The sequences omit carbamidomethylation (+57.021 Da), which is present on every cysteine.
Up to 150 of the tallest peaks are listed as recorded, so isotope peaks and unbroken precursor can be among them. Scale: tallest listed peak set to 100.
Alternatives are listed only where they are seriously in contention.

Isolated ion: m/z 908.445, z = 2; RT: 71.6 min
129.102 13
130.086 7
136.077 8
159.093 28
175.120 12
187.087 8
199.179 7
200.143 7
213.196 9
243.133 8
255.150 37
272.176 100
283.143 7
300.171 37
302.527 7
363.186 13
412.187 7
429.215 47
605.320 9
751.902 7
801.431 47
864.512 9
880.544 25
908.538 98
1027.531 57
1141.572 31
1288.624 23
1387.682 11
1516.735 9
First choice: WIEVM(ox)NPEPVELTDK (secure)
Modifications: oxidation on M5
Calculated mass: 1814.8761 Da
Bonds covered: 8 of 14
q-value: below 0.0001
Peak annotations: 129.102 = y1-H2O | 130.086 = y1-NH3 | 159.093 = W immonium | 243.133 = IE internal | 272.176 = a2 | 300.171 = b2 | 363.186 = y3 | 429.215 = b3 | 605.320 = y5 | 801.431 = y7 | 1027.531 = y9 | 1141.572 = y10 | 1288.624 = y11 | 1387.682 = y12 | 1516.735 = y13

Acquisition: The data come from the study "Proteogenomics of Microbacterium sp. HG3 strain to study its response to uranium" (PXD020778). The sample under study is from Microbacterium sp. Recorded for this sample: strain: HG3. enzyme=trypsin. Note that the instrument was Q Exactive HF.